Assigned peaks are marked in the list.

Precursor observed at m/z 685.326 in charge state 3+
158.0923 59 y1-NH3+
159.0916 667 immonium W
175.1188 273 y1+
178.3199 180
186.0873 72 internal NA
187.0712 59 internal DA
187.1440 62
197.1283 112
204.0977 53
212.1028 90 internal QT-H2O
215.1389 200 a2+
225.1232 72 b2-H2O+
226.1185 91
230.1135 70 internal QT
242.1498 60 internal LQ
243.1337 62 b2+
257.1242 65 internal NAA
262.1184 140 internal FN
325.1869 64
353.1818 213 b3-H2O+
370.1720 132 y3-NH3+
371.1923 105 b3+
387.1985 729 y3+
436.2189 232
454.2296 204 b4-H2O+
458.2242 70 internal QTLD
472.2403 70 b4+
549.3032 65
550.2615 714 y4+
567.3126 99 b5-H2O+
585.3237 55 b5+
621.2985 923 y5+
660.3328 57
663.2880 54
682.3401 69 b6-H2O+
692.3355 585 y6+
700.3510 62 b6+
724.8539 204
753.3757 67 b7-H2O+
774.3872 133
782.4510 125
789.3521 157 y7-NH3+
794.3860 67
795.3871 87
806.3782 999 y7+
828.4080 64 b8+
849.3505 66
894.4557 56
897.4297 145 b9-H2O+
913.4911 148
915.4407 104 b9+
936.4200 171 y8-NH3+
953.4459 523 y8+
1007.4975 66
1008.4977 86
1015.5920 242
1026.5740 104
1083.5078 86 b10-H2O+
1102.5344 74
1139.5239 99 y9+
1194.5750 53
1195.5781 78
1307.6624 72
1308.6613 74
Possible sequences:
#1 ELQTLDAGSWFNAAYPDR: 0.99
Calculated mass: 2052.9541 Da
Explained intensity: 76%
Bond coverage: 14 of 17
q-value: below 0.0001
Order not fixed by the main ion series: E1-L2, A7-G8, P16-D17

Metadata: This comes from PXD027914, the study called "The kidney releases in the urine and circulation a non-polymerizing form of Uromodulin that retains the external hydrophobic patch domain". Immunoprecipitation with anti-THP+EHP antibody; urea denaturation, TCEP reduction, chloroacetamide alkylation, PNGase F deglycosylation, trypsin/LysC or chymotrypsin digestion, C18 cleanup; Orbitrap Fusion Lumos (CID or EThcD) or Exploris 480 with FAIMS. Sample conditions: organism: Homo sapiens; method: Orbitrap Fusion Lumos, trypsin digest, EThcD. Protein digestion was performed with trypsin. Spectra were acquired by HCD fragmentation.